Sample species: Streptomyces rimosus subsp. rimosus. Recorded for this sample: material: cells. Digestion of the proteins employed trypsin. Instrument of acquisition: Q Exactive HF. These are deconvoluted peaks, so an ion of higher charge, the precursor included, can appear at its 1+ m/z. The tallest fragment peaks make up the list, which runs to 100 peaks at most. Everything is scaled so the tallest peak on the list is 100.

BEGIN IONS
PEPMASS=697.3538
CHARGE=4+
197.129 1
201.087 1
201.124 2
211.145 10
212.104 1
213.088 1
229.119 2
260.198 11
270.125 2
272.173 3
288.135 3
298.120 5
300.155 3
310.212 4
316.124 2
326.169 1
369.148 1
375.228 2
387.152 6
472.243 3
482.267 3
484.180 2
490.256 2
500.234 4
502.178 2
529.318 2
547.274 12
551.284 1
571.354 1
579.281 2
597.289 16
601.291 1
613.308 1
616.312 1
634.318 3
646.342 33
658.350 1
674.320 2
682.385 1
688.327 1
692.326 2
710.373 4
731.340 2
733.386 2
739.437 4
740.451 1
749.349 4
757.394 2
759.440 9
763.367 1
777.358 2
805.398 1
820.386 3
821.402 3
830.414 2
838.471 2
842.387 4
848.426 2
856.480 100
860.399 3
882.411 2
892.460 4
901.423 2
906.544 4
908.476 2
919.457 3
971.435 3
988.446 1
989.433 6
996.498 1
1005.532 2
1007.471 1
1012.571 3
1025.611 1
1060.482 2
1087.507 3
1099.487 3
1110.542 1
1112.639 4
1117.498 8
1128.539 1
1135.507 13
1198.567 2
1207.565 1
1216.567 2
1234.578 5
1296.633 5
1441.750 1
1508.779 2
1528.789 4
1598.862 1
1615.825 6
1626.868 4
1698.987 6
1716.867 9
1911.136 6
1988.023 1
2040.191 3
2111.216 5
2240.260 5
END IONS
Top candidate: ALDAEDAITAVTSSDDVSASKPAPDLVK
Confidence: fairly high, 90%
Runners-up: nothing close
Formula: C118H196N30O47; Theoretical neutral mass: 2785.3869 Da; Matched intensity: 10%; Bonds covered: 12 of 27; Residues the ladder does not order: A1-D3, A4-E5, D6-I8, T9-A10, D15-V17, A19-K21, P22-A23, P24-K28
Labelled peaks: 300.155 [b3], 472.243 [a5], 500.234 [b5], 571.354 [y5], 739.437 [y7], 882.411 [b9-H2O], 908.476 [y18(2+)], 1025.611 [y10], 1112.639 [y11], 1441.750 [y14], 1528.789 [y15], 1615.825 [y16], 1716.867 [y17], 1988.023 [y20]